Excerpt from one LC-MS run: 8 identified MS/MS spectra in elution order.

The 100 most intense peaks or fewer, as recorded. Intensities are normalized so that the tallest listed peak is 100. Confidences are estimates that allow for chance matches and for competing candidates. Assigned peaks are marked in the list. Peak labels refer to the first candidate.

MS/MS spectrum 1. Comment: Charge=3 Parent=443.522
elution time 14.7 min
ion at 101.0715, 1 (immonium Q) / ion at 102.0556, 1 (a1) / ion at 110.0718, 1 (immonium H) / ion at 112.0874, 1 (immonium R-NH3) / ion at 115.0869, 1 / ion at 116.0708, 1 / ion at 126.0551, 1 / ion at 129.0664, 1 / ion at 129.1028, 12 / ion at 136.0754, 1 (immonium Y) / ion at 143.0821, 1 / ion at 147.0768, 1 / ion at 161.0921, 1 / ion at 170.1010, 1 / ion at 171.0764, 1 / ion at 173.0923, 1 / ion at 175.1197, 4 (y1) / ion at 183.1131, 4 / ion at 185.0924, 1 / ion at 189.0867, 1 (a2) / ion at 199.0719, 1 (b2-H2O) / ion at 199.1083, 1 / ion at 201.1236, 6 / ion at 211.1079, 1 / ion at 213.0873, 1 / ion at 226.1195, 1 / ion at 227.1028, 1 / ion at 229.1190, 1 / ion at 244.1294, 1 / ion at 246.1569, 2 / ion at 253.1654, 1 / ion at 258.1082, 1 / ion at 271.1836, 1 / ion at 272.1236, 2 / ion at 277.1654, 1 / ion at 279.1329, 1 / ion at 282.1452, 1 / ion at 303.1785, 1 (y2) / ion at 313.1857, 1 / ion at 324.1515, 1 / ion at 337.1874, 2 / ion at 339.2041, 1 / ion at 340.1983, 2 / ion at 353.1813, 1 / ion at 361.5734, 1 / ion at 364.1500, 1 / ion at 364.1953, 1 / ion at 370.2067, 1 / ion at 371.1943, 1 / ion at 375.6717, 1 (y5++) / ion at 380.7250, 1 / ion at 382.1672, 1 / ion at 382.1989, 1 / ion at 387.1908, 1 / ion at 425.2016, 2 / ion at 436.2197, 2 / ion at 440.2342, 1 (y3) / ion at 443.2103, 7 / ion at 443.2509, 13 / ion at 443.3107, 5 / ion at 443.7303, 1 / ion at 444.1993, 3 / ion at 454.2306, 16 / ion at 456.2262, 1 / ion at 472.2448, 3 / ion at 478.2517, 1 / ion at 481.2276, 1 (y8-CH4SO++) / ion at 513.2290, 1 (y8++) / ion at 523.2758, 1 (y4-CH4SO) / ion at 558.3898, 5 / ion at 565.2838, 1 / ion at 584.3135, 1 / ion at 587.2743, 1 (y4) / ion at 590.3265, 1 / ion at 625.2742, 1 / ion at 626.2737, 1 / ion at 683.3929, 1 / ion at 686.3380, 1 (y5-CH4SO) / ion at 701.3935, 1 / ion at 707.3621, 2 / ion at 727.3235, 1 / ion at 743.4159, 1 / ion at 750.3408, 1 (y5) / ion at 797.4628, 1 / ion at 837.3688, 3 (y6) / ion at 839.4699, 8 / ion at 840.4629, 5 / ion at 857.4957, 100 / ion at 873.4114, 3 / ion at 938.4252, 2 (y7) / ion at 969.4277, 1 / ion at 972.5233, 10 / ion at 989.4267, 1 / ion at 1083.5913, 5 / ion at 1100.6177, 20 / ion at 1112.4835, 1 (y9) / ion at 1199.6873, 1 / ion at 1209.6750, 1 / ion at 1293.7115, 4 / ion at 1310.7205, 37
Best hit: ESSSTSYM[+15.9949]HQR
Match probability: 0.90
Not ruled out: none

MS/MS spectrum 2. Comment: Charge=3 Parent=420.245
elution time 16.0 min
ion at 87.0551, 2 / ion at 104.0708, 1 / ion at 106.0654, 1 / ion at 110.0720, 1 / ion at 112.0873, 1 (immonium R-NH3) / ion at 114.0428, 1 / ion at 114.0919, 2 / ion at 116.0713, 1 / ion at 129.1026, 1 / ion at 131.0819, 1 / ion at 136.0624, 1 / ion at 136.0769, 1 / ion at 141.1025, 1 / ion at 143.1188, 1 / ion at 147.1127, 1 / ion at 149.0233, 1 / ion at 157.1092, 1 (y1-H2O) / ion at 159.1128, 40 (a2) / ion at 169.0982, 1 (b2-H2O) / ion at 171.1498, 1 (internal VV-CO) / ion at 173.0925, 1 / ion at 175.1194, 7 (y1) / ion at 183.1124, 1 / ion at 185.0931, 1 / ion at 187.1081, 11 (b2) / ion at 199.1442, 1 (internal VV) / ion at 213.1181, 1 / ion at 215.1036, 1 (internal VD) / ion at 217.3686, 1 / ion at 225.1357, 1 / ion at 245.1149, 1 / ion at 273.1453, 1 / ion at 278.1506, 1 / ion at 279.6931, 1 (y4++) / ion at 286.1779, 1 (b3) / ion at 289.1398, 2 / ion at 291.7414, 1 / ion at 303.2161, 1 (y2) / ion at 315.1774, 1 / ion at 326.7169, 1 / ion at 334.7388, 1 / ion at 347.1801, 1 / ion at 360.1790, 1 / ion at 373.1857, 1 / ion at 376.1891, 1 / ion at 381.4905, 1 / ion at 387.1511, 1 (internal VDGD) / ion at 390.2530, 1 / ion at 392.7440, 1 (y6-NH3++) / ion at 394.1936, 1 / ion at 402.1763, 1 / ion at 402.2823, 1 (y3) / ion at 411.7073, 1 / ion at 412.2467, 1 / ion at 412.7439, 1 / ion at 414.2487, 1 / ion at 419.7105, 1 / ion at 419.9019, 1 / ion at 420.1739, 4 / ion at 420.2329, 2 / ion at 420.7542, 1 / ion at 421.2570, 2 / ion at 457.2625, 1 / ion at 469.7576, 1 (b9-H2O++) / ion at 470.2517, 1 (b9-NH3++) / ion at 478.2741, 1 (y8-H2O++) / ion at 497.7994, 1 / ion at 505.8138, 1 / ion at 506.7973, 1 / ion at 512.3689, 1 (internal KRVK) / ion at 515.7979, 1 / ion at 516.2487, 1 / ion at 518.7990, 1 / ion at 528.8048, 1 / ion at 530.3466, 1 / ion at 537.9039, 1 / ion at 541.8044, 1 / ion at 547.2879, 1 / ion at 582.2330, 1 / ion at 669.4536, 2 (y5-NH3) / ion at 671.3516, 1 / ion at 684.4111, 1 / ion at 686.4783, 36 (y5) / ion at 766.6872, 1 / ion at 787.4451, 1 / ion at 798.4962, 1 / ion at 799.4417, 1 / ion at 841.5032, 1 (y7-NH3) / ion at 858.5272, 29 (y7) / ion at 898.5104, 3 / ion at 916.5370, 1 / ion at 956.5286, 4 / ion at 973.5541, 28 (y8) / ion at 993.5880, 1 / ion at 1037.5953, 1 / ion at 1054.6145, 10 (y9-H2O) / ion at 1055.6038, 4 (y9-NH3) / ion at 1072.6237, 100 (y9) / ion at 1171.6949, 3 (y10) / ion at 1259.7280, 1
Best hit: SVVDGDKRVKR
Match probability: 0.99
Not ruled out: none

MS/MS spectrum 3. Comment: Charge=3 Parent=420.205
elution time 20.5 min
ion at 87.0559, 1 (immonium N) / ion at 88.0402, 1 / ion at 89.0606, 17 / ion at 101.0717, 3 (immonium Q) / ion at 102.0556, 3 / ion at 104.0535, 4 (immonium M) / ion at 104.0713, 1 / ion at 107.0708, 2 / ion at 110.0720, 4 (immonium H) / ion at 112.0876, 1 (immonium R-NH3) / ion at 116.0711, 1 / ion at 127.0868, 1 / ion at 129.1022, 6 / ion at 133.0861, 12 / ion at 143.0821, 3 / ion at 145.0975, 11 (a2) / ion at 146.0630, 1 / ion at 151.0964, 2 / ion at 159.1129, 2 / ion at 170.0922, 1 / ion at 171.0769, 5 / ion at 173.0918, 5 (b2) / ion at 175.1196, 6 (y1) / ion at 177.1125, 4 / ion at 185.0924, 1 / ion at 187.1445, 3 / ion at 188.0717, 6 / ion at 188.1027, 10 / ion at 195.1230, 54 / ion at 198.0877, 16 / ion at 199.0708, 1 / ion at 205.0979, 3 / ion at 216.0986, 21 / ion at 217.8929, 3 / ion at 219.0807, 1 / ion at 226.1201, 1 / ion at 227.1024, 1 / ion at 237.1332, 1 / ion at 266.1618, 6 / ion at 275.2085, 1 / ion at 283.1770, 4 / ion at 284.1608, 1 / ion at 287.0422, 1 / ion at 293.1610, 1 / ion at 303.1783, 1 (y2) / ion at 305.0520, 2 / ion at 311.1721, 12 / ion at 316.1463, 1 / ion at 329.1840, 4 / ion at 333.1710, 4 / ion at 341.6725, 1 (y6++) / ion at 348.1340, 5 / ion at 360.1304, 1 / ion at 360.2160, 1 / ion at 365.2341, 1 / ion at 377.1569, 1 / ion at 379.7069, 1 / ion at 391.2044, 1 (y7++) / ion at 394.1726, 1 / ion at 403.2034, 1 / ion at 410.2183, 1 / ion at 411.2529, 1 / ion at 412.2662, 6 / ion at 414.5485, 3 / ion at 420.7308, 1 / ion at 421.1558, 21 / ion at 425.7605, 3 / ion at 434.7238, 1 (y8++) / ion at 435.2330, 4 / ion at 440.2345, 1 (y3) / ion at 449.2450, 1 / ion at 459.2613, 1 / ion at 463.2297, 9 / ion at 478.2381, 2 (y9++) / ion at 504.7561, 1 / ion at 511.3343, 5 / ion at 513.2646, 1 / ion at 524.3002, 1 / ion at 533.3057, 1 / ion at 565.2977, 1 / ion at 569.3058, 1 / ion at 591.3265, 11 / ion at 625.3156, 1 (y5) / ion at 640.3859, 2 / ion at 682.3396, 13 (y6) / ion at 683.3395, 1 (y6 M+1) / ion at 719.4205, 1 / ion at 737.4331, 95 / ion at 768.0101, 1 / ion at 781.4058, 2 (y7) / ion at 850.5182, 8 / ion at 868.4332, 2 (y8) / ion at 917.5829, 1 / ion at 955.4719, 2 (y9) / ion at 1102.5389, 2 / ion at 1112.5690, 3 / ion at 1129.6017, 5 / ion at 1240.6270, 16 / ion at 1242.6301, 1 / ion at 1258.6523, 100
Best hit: TAMSSVGANHQR
Match probability: 0.90
Not ruled out: none

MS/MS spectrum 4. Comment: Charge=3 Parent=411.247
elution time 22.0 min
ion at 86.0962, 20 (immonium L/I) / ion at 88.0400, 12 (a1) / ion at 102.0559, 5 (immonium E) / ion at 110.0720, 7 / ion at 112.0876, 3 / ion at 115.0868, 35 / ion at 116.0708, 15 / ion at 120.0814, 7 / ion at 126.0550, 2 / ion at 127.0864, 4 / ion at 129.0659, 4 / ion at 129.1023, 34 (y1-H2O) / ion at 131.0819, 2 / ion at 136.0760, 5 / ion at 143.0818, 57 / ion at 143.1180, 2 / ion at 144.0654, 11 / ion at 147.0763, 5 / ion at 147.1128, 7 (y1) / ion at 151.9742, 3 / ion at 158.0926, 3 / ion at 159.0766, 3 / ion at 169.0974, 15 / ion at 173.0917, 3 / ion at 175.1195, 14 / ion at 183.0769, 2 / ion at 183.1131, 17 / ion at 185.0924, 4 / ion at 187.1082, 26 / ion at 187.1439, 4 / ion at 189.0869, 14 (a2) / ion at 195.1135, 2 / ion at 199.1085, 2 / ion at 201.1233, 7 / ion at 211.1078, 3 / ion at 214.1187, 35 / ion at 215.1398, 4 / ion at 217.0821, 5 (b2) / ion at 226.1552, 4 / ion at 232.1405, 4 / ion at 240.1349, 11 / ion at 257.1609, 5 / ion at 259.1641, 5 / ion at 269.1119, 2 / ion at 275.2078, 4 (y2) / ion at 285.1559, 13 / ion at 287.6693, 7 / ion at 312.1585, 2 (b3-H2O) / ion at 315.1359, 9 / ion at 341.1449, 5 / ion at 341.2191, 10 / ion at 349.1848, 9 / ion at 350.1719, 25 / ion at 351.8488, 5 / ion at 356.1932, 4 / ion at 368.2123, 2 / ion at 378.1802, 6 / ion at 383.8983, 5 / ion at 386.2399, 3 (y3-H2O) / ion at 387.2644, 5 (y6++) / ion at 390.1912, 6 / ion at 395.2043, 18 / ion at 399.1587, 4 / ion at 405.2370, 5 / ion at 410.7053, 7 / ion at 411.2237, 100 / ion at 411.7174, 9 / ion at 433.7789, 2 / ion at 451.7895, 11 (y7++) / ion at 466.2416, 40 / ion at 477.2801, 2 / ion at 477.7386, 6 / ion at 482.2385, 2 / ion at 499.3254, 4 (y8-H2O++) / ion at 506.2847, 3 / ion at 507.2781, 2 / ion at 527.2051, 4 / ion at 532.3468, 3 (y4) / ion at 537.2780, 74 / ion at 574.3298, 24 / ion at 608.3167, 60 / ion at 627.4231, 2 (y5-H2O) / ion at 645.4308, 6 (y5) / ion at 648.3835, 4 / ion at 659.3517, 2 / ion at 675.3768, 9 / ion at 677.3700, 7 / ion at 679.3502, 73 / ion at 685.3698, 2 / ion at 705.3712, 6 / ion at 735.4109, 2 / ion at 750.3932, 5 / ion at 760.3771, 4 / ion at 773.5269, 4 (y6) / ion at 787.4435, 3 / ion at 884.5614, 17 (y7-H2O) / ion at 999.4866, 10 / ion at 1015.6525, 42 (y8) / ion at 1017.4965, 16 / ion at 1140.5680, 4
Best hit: DTIEKLKEKK
Match probability: 0.99
Not ruled out: none

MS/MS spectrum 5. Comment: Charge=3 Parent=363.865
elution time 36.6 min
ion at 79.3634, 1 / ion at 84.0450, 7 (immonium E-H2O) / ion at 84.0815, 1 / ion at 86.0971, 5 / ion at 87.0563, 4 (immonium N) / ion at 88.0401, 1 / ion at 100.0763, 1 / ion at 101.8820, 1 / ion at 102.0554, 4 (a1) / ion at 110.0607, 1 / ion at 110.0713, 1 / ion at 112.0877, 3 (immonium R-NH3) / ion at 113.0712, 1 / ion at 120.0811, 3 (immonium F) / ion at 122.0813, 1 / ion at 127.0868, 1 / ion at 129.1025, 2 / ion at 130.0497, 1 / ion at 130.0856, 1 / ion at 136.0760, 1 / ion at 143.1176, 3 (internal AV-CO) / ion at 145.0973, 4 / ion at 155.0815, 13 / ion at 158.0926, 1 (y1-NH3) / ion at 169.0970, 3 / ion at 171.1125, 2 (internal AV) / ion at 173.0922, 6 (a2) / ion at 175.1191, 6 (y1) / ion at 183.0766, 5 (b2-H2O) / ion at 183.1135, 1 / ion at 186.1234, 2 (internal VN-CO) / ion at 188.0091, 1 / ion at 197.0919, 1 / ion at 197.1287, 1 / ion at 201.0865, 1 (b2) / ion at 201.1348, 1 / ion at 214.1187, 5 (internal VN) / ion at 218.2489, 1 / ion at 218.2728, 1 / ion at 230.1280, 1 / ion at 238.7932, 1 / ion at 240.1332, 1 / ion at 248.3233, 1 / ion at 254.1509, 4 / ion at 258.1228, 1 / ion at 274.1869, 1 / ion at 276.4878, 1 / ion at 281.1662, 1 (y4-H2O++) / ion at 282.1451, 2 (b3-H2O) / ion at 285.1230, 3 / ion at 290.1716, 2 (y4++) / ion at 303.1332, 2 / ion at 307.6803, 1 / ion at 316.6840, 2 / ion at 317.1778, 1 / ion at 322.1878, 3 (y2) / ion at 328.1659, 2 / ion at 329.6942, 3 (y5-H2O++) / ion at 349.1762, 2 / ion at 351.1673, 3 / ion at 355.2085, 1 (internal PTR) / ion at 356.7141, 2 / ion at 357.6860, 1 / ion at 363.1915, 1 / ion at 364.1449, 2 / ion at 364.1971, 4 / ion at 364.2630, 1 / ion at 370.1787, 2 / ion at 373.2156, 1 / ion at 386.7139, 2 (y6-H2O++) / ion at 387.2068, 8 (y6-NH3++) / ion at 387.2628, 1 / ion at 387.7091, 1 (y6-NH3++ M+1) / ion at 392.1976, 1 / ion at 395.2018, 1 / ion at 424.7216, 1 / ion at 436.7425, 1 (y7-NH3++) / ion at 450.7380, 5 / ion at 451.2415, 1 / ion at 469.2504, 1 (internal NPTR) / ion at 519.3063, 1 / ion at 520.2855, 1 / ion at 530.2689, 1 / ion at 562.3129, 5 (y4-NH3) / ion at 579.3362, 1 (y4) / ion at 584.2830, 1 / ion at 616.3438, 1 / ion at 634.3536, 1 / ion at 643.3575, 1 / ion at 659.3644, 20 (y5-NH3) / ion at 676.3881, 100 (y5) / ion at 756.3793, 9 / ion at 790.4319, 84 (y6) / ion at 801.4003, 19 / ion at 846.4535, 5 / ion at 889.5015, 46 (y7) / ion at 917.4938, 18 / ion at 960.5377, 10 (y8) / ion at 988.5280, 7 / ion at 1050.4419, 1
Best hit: EAVNPTRFR
Match probability: 0.99
Not ruled out: none

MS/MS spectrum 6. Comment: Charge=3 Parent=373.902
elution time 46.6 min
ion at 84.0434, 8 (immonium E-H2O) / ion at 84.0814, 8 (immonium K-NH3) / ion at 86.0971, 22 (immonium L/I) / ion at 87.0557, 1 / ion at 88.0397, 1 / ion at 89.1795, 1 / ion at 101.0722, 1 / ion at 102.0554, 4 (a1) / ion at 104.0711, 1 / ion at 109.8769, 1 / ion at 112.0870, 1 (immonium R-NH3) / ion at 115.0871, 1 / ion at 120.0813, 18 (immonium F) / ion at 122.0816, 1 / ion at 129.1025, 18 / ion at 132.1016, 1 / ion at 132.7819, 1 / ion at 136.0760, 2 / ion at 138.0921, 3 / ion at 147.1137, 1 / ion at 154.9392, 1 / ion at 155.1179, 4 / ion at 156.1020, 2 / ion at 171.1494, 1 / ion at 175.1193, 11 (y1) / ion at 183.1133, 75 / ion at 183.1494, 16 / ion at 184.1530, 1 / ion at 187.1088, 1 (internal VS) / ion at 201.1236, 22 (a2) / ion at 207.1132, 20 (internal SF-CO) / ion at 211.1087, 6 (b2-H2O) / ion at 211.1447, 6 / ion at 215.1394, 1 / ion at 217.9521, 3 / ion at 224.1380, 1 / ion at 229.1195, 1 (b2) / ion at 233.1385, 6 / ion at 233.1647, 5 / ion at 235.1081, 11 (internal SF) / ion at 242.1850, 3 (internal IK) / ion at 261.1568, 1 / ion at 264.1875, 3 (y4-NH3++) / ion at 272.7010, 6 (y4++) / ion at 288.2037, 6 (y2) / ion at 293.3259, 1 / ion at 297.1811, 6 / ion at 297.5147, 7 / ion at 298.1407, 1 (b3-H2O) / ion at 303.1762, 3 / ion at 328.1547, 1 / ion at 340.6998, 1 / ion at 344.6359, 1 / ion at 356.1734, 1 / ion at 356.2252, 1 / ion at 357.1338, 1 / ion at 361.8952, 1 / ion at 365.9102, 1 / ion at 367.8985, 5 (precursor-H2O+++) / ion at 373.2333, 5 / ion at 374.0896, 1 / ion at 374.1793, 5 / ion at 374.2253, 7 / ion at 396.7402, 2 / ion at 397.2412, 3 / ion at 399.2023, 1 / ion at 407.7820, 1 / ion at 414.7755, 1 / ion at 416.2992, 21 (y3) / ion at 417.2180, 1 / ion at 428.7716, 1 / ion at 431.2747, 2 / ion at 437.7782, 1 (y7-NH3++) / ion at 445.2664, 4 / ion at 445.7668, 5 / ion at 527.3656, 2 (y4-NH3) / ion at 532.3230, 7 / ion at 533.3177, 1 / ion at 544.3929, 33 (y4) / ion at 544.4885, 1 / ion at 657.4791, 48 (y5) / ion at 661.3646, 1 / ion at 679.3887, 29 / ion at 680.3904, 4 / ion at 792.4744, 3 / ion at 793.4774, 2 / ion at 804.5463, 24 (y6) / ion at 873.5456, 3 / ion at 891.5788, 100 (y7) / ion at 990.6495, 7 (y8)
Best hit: EVSFIKKLR
Match probability: 0.99
Not ruled out: none

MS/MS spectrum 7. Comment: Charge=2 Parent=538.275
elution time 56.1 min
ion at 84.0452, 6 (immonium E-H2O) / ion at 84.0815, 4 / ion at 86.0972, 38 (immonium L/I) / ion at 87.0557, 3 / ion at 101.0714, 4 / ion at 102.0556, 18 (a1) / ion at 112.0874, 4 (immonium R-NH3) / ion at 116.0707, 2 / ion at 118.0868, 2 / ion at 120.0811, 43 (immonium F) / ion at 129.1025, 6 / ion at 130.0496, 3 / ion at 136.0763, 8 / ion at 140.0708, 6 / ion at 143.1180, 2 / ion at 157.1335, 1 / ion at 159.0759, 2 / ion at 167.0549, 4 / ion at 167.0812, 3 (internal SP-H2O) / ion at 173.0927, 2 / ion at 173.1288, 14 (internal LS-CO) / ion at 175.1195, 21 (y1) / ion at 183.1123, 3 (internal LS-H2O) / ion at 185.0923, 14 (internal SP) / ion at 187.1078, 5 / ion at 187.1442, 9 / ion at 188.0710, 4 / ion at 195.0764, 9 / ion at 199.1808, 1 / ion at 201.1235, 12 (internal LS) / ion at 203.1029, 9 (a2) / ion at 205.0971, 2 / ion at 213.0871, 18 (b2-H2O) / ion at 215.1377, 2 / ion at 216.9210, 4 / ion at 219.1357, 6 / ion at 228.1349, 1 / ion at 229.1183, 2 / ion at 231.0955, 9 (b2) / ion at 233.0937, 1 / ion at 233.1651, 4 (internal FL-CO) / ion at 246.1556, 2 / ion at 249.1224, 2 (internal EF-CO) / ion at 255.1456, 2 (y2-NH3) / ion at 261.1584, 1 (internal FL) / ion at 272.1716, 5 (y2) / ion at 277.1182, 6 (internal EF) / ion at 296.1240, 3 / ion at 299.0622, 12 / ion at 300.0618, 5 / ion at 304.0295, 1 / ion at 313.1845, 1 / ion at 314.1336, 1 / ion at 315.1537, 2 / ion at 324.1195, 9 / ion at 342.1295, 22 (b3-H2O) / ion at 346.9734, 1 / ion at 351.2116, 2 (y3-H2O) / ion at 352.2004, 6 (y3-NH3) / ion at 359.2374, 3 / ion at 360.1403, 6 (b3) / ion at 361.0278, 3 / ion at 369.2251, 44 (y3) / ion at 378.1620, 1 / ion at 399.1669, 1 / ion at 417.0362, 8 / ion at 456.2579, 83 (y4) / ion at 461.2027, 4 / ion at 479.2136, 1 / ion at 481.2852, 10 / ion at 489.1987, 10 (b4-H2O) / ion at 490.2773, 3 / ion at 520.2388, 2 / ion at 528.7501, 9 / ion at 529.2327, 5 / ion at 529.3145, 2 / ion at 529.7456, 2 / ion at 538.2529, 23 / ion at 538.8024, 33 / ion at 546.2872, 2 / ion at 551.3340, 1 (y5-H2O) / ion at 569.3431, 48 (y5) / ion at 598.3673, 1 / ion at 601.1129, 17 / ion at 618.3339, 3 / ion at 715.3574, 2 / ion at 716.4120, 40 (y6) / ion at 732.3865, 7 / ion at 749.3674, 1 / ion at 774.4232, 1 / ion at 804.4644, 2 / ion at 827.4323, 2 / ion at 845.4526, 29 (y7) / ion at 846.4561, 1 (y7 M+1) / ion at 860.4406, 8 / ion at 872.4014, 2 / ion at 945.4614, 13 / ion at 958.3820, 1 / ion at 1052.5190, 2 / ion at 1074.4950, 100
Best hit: ETEFLSPPR
Match probability: 0.99
Not ruled out: none

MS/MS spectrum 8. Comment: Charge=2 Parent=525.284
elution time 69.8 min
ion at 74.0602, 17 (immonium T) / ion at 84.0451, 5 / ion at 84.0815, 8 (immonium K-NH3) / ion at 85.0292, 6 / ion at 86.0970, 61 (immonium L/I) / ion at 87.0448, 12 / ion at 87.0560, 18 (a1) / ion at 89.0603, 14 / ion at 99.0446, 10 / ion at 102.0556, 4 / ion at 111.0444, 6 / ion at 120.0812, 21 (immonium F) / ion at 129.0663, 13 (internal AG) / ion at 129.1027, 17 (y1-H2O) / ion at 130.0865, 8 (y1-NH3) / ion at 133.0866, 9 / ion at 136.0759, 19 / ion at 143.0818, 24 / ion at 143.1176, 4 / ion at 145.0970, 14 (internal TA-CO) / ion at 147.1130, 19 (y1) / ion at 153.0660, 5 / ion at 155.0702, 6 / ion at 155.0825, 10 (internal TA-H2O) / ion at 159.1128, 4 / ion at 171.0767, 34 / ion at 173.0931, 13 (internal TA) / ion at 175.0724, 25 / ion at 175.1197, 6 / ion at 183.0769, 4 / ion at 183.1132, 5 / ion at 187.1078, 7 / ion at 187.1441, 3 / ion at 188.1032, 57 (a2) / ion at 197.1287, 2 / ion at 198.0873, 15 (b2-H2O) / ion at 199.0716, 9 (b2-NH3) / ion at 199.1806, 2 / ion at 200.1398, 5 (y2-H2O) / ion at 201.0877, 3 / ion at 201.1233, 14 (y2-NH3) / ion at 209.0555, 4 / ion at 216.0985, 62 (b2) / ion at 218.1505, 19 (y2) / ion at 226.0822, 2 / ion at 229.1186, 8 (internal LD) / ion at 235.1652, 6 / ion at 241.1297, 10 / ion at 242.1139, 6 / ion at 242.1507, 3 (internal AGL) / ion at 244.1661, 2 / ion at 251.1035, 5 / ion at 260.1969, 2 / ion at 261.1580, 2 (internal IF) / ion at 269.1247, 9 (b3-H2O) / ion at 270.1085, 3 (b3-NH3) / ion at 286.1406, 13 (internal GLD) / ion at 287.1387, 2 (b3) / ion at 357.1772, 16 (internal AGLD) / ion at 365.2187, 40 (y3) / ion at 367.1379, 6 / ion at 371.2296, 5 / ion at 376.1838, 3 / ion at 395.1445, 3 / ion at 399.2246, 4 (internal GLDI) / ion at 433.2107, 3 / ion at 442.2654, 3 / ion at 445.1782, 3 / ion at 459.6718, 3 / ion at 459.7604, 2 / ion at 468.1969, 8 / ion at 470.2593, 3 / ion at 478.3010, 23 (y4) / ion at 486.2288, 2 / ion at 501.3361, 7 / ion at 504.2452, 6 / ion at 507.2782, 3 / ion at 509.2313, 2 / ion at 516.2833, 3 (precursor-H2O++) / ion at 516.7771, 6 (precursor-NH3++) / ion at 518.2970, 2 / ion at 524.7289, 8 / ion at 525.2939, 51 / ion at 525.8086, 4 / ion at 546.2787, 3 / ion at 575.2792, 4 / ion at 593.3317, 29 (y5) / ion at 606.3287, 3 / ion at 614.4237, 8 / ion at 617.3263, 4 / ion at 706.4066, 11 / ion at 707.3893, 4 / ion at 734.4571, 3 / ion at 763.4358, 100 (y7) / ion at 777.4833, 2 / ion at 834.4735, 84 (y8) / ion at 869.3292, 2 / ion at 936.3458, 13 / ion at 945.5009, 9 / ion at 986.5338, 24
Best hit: NTAGLDIFAK
Match probability: 0.99
Not ruled out: none

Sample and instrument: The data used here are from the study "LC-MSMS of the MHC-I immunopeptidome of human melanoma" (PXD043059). Sample source (organism): Homo sapiens. Recorded for this sample: extract: MHC class I immunoprecipitated peptides. Proteolytic digestion was not part of the sample preparation. Source instrument: orbitrap.